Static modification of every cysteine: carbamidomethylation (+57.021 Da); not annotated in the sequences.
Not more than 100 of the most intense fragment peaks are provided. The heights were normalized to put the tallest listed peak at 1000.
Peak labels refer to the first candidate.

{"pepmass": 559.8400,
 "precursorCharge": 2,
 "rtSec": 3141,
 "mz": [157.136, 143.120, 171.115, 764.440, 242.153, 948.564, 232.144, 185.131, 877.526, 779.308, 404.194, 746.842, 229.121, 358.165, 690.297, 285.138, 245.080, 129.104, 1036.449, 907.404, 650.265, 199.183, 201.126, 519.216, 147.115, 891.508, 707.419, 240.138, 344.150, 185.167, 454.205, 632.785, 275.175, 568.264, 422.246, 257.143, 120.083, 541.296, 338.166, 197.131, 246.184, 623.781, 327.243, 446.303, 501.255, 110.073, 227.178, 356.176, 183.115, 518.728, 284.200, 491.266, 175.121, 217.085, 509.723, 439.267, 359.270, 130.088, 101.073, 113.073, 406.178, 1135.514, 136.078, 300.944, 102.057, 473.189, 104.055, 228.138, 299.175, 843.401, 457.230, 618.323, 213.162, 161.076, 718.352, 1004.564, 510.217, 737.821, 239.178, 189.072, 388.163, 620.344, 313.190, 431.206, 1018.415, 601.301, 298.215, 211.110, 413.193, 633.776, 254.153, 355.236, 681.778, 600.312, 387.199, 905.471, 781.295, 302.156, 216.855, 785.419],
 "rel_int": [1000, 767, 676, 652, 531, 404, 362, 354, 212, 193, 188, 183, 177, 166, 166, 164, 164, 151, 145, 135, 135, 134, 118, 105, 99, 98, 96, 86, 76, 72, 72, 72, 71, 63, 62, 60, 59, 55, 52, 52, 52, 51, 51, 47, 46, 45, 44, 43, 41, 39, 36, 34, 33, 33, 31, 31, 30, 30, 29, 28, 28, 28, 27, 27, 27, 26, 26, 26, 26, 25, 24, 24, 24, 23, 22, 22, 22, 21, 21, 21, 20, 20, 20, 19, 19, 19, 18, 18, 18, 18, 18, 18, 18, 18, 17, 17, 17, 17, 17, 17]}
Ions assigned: 147.115 y1, 246.184 y2, 359.270 y3, 446.303 y4, 707.419 y6, 764.440 y7, 877.526 y8, 439.267 y8^2, 948.564 y9, 171.115 b2, 242.153 b3, 355.236 b4, 129.104 y1-H2O, 130.088 y1-NH3, 143.120 a2, 327.243 a4, 284.200 internal-VAL, 406.178 internal-GFNS, 120.083 F immonium
Best hit: AVALGFNSLVK (99%)
Molecular formula: C52H87N13O14
Monoisotopic mass: 1117.6495 Da
Bonds covered: 8 of 10
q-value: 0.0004
Source protein: Bifunctional protein FolD (folD, A0AAW9JXU3)
Protein's organism: Carnobacterium maltaromaticum
Residues whose order the peaks leave open: A1-V2, F6-N7

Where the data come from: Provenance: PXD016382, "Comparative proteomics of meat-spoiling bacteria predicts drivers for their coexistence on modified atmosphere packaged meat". The sample: material: bacterial cells; medium: meat simulation medium; time: exponential growth phase. Enzyme: trypsin. The mass spectrometer used was Q Exactive HF-X, with HCD as the fragmentation method.